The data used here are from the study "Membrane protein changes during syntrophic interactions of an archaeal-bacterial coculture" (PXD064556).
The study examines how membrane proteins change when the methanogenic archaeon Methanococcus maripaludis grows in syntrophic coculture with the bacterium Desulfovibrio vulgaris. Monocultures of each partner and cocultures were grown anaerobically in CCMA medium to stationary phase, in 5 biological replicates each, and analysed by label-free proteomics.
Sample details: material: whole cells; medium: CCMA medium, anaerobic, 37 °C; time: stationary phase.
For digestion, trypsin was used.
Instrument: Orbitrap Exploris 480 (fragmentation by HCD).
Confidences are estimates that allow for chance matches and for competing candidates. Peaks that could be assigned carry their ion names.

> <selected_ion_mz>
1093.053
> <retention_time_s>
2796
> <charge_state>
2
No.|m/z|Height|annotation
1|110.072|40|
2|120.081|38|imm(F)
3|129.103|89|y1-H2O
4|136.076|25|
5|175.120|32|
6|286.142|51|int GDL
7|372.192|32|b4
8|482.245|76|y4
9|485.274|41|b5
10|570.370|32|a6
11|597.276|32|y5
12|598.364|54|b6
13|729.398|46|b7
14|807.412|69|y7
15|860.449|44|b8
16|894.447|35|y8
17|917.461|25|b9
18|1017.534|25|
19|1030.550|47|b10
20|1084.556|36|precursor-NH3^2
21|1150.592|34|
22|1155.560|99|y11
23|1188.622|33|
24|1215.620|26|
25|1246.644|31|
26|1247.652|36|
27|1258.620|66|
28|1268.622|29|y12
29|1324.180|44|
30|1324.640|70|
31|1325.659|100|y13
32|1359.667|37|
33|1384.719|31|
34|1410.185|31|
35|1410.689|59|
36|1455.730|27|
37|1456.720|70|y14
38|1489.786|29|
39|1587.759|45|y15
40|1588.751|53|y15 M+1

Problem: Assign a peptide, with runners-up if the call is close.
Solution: AKGDLIMMGIGGFSPLN(+0.98)GFMK, probability 0.99